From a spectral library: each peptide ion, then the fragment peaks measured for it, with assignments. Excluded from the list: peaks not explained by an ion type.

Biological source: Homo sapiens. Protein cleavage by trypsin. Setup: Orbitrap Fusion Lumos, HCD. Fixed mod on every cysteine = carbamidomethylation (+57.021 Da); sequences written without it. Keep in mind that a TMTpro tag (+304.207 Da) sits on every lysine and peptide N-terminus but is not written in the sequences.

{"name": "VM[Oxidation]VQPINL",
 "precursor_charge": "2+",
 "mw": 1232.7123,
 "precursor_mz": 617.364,
 "peakList": [[183.149, 509, "PI-CO internal"], [211.144, 142, "PI internal"], [228.134, 155, "y2-H2O"], [229.118, 159, "y2-NH3"], [246.145, 228, "y2"], [305.215, 32, "whole tag"], [325.187, 214, "VQP internal"], [359.229, 21, "y3"], [376.288, 70, "a1"], [404.283, 356, "b1"], [456.282, 149, "y4"], [487.321, 81, "b2-CH4SO"], [551.319, 760, "b2"], [567.311, 22, "y5-NH3"], [586.389, 110, "b3-CH4SO"], [622.392, 119, "a3"], [650.387, 466, "b3"], [714.447, 358, "b4-CH4SO"], [750.450, 123, "a4"], [778.445, 1000, "b4"], [875.498, 23, "b5"], [924.583, 34, "b6-CH4SO"], [960.587, 34, "a6"], [988.581, 58, "b6"]]}
Conf.: 0.99

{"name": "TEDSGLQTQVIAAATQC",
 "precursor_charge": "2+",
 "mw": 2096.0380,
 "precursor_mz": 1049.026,
 "peakList": [[179.048, 479, "y1"], [289.096, 621, "y2-H2O"], [290.080, 693, "y2-NH3"], [305.214, 256, "whole tag"], [307.107, 372, "y2"], [358.171, 196, "QTQ internal"], [408.155, 324, "y3"], [461.181, 264, "y4-H2O"], [535.307, 261, "b2"], [650.332, 516, "b3"], [737.362, 235, "b4"], [794.385, 738, "b5"], [907.469, 966, "b6"], [908.472, 1000, "b6 M+1"], [1035.528, 532, "b7"], [1136.575, 270, "b8"], [1264.635, 413, "b9"], [1363.703, 456, "b10"], [1476.791, 228, "b11"]]}
Conf.: 0.99

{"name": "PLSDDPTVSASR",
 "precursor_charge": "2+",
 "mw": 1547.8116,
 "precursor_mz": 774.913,
 "peakList": [[175.119, 43, "y1"], [245.124, 18, "y2-NH3"], [305.214, 52, "whole tag"], [333.188, 12, "y3"], [403.193, 16, "y4-NH3"], [420.220, 28, "y4"], [487.357, 27, "a2"], [515.352, 53, "b2"], [519.289, 11, "y5"], [602.384, 19, "b3"], [699.378, 48, "y7-H2O"], [700.364, 24, "y7-NH3"], [717.389, 1000, "y7"], [765.908, 57, "precursor-H2O 2+"], [832.434, 399, "b5"], [947.443, 24, "y9"], [1012.528, 21, "b7-H2O"], [1030.538, 31, "b7"], [1034.475, 54, "y10"], [1129.606, 12, "b8"], [1147.559, 23, "y11"], [1216.638, 11, "b9"]]}
Conf.: 0.99